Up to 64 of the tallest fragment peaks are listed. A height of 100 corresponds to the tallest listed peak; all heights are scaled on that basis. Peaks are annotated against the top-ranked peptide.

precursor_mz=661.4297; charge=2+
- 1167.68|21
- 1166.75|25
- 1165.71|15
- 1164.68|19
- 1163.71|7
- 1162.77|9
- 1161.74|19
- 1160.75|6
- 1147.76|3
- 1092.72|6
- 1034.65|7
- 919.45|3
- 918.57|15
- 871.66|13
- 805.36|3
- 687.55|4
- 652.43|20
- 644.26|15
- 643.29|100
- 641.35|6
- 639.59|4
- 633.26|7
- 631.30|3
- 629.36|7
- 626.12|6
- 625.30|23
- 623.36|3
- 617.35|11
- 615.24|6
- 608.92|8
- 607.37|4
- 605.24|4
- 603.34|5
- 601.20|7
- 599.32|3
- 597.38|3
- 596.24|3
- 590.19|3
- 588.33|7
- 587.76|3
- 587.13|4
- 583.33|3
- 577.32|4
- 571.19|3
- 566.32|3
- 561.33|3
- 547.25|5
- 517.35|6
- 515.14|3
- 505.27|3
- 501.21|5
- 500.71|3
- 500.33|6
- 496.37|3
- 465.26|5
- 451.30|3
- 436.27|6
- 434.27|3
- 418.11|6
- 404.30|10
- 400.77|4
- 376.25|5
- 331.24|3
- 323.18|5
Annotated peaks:
451.30 y3
918.57 y8
404.30 b1
517.35 b2
588.33 b3
687.55 b4
871.66 b6
1034.65 b7
1147.76 b8
434.27 y3-NH3
505.27 y4-NH3
617.35 y5-H2O
376.25 a1
652.43 precursor-H2O++
919.45 y8 13C
Interpretation: [+304.2071]-VLAVLAYLR [90%]
Protein: Putative two-component system response regulator (KY5_2981c, A0A291Q8G9); Taxon: Streptomyces formicae; Order taken from the database: L5-A6

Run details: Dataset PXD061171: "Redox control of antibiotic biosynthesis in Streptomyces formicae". The biological source of the sample is Streptomyces formicae. Sample conditions: material: whole-cell biomass; medium: SFM agar; time: 5 days growth. Digest: trypsin. Acquisition details: instrument Orbitrap Eclipse, fragmentation CID. Fragment masses are of low resolution, good to about 0.5 m/z.